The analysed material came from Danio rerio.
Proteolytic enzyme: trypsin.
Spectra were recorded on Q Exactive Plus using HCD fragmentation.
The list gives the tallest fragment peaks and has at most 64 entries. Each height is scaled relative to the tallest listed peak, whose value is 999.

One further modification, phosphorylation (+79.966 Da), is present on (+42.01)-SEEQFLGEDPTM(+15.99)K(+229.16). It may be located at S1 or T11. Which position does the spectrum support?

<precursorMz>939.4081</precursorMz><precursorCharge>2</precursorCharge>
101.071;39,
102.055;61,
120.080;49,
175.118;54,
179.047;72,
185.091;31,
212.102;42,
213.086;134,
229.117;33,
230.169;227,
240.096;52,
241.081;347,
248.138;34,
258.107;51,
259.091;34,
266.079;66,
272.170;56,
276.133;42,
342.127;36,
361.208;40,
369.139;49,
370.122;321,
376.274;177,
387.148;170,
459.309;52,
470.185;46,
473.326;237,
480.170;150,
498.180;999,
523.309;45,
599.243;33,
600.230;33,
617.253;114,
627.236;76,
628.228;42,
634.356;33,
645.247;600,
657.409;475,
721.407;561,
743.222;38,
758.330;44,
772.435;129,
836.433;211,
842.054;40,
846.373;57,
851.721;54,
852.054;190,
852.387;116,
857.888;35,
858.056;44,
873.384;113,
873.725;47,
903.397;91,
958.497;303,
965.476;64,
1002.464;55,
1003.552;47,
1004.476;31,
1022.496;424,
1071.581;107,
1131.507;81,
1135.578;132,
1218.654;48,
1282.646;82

Take y4 at 721.407, y5 at 836.433 and y7 at 1022.496: this evidence fits S1 and not T11. Modified at S1: (+42.01)-S(+79.97)EEQFLGEDPTM(+15.99)K(+229.16).

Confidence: 0.99
Ion assignments: [(376.274, "y1 +K(+229.16)"), (523.309, "y2 +M(+15.99)"), (721.407, "y4 +PT"), (836.433, "y5 +D"), (965.476, "y6 +E"), (1022.496, "y7 +G"), (1135.578, "y8 +L"), (1282.646, "y9 +F"), (743.222, "b5"), (459.309, "y2-64"), (657.409, "y4-64"), (772.435, "y5-64"), (958.497, "y7-64"), (1004.476, "y7-18"), (1071.581, "y8-64"), (1218.654, "y9-64"), (241.081, "b2-98"), (370.122, "b3-98"), (498.180, "b4-98"), (645.247, "b5-98"), (758.330, "b6-98"), (185.091, "int(DP-28)"), (213.086, "int(DP)"), (240.096, "int(EQ-18)"), (248.138, "int(QF-28)"), (258.107, "int(EQ)"), (259.091, "int(EE)"), (276.133, "int(QF)"), (342.127, "int(EDP)"), (369.139, "int(EEQ-18)"), (387.148, "int(EEQ)"), (101.071, "imm Q"), (102.055, "imm E"), (120.080, "imm F"), (230.169, "whole tag")]